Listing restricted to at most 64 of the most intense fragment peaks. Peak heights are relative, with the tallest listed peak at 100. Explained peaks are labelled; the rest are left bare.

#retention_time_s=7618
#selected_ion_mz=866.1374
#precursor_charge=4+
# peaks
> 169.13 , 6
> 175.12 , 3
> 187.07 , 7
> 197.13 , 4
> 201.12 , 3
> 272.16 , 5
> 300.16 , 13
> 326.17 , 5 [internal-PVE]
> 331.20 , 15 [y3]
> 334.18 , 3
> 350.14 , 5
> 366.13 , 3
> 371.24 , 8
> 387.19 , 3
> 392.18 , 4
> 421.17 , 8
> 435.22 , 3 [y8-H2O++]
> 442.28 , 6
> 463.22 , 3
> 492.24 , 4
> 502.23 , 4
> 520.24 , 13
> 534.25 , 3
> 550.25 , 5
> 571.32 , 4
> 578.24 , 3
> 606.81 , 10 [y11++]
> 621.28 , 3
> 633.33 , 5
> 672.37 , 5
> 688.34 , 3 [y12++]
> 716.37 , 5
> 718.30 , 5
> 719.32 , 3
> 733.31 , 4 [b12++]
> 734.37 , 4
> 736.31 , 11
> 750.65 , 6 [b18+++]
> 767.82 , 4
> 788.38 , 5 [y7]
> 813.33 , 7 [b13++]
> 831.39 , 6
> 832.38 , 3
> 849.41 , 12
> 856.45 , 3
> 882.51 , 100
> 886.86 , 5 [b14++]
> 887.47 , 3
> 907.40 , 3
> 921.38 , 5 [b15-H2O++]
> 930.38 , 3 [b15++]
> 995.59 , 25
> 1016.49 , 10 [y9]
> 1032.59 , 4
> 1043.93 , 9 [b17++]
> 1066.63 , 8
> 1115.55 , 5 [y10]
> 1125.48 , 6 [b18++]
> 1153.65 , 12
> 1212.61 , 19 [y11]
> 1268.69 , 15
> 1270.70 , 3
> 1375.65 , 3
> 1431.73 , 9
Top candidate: KC(cam)VDKPEDFC(cam)DAC(cam)FSLNYPVEVEDNVPSK - probable
Mass error: -1.6 ppm
Share of listed intensity explained: 24%
Backbone bonds with an ion: 10 of 28
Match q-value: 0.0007
Protein: Amidophosphoribosyltransferase (purF, O67236)
Position in protein: 435-463
Order not shown by the fragments: K1-A12, L16-N17, E21-V22, E23-V26, P27-K29
Apparently also in the isolation window: GEIYDSALPLTEAPVR, 2+, precursor 865.95. Ions: y1 at 175.12 | b2 at 187.07 | b3 at 300.16 | y3 at 371.24 | y4 at 442.28 | b4 at 463.22 | y5 at 571.32 | b5 at 578.24 | y6 at 672.37 | y8 at 882.51 | y9 at 995.59 | y10 at 1066.63 | y11 at 1153.65 | y12 at 1268.69

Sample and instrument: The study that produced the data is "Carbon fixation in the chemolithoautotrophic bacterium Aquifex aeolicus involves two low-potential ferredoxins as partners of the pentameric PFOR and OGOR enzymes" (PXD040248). Species sampled: Aquifex aeolicus. Cells lysed, total soluble and membrane proteins solubilised in 5% SDS, trypsin digested on S-Trap micro columns; nano-LC C18 (EASY-spray) on Q Exactive Plus, top-10 data-dependent acquisition, Proteome Discoverer/Sequest search. Enzyme used for proteolysis: trypsin. Fragmentation mode: HCD.